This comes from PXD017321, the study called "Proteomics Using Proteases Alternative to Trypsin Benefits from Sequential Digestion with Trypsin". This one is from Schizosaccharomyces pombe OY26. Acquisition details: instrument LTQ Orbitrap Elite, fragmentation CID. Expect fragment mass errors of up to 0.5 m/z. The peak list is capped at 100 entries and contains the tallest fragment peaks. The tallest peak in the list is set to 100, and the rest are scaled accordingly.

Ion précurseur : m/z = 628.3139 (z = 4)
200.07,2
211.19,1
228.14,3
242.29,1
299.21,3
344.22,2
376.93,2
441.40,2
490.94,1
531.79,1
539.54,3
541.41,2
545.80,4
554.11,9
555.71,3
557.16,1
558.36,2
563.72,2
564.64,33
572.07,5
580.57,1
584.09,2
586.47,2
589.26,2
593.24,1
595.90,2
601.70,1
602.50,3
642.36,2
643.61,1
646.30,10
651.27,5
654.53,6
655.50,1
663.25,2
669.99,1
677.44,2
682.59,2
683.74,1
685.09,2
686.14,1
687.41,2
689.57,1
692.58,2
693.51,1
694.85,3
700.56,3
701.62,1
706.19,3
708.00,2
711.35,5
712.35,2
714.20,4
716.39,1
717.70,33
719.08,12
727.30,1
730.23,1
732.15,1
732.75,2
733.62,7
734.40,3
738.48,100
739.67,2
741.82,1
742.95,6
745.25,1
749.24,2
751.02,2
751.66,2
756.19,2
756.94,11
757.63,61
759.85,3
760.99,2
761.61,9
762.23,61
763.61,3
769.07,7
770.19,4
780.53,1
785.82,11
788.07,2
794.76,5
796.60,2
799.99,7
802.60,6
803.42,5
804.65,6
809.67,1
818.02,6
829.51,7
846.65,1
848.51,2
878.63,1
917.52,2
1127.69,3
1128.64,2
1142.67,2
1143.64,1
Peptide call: LQAVRSTFADMYPLDDTPRGKE
Match confidence: 99%
Lower-ranked matches: none found
Formula: C109H172N30O36S | Precursor mass error: -0.3 ppm | Share of listed intensity explained: 33% | Source protein: Glutathione synthetase large chain (gsa1, P35669) | Precursor neutral mass: 2509.226 Da
Assigned peaks: 586.47 = y5, 687.41 = y6, 802.60 = y7, 917.52 = y8, 1127.69 = y10, 564.64 = y10^2, 646.30 = y11^2, 711.35 = y12^2, 769.07 = y13^2, 804.65 = y14^2, 756.94 = y20^3, 738.48 = b7-H2O, 739.67 = b7-H2O 13C, 1128.64 = y10 13C